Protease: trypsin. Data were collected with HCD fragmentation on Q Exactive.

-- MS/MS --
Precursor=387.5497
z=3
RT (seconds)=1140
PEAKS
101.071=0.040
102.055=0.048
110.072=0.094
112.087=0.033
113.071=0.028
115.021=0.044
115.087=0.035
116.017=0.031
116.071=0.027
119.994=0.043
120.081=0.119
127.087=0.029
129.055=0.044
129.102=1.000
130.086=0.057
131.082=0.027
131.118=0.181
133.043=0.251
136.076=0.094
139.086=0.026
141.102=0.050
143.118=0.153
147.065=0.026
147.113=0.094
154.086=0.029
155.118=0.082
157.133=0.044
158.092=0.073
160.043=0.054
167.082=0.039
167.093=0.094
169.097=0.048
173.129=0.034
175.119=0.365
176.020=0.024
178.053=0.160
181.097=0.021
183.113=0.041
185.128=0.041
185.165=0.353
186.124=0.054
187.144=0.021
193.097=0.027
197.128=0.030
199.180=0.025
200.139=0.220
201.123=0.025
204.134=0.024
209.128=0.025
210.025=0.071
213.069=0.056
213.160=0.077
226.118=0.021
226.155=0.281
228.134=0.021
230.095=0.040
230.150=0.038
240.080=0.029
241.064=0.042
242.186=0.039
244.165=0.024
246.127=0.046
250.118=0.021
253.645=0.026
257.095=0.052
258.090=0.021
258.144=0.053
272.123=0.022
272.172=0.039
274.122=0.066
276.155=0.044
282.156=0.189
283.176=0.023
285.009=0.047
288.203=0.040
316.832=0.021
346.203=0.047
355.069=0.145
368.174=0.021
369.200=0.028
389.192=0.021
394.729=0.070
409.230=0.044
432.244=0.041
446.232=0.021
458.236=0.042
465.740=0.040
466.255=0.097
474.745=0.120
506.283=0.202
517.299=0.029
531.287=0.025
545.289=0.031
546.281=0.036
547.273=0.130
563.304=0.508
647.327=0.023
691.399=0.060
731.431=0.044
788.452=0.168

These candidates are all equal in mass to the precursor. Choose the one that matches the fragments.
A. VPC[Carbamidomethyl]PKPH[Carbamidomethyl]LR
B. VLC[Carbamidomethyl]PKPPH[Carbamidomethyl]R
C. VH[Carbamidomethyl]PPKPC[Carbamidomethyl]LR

B fits best.

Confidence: probable, 90%
Annotated peaks:
mz,ion
563.30,y4
175.12,y1
185.17,a2
133.04,C(cam) immonium
282.16,y4^2
788.45,y6
474.75,y7^2
466.26,y3
110.07,H immonium
213.16,b2
158.09,y1-NH3
394.73,y6^2
691.40,y5
346.20,y5^2
546.28,y4-NH3
112.09,R-NH3 immonium
369.20,y2
531.29,y8^2
316.83,y7^3
389.19,int(PPH[Carbamidomethyl])